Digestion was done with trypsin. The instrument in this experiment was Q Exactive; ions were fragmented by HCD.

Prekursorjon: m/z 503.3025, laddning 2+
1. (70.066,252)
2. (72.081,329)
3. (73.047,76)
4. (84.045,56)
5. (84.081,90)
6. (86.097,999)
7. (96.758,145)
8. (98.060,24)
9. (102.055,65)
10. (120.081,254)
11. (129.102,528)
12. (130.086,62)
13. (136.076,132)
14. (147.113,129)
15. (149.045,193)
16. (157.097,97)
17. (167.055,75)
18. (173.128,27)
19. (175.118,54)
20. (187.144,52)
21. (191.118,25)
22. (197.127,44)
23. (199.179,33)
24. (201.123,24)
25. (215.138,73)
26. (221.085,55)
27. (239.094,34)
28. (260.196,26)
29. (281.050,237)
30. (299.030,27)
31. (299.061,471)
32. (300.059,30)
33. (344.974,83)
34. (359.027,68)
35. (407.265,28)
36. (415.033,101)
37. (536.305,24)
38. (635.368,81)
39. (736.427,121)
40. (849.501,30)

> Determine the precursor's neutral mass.
Result 1004.590 Da; calc: (m/z − 1.00728) × 2.

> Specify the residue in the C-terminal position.
Lysine, i.e. K.

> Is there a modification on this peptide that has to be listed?
No, nothing to report.

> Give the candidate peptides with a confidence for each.
GVLTVEFIK
Confidence: 99%
Alternative assignments: none found

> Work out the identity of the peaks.
147.113 -> y1, 260.196 -> y2, 407.265 -> y3, 536.305 -> y4, 635.368 -> y5, 736.427 -> y6, 849.501 -> y7, 157.097 -> b2, 130.086 -> y1-NH3, 129.102 -> a2, 173.128 -> int. TV-CO, 187.144 -> int. LT-CO, 197.127 -> int. LT-H2O, 201.123 -> int. TV, 215.138 -> int. LT, 72.081 -> imm(V), 84.045 -> imm(E-H2O), 84.081 -> imm(K-NH3), 86.097 -> imm(L/I), 102.055 -> imm(E), 120.081 -> imm(F)

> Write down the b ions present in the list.
b2.

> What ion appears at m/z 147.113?
The peak at m/z 147.113 is y1: the last residue (K), charge 1+.

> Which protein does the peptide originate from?
Malectin domain-containing protein (TRIADDRAFT_4592, B3SAN5, Trichoplax adhaerens), residues 141 to 149.